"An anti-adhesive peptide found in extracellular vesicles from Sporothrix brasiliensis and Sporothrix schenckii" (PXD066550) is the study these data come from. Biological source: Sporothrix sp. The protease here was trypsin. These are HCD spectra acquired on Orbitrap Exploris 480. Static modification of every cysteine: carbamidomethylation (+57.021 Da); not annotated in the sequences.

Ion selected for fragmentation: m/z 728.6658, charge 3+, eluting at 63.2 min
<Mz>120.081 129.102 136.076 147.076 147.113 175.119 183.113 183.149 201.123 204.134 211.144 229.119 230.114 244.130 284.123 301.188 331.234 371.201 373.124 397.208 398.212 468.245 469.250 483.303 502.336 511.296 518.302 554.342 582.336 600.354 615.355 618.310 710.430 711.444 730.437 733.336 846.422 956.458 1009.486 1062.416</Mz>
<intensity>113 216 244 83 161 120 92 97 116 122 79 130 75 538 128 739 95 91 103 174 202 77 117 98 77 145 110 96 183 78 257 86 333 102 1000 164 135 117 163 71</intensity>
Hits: {"LDM[+15.9949]EAYDHAIYIDTSEPGK": "99%"}
Modifications: oxidation on M3; Molecular formula: C95H142N22O35S; Theoretical neutral mass: 2182.9729 Da; Mass error: +1.2 ppm; Explained intensity: 35%; Bonds covered: 9 of 18; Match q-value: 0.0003; From protein: NAD-specific glutamate dehydrogenase (GDH2, A0ABP0B150); Stretches of unproven order: L1-D2, M3-A9, T14-E16
Ions assigned:
y1-H2O	129.102
Y immonium	136.076
y1	147.113
a2	201.123
y2	204.134
b2	229.119
int EPG	284.123
y3	301.188
y6	618.310
y7	733.336
y8	846.422
y9	1009.486
b9	1062.416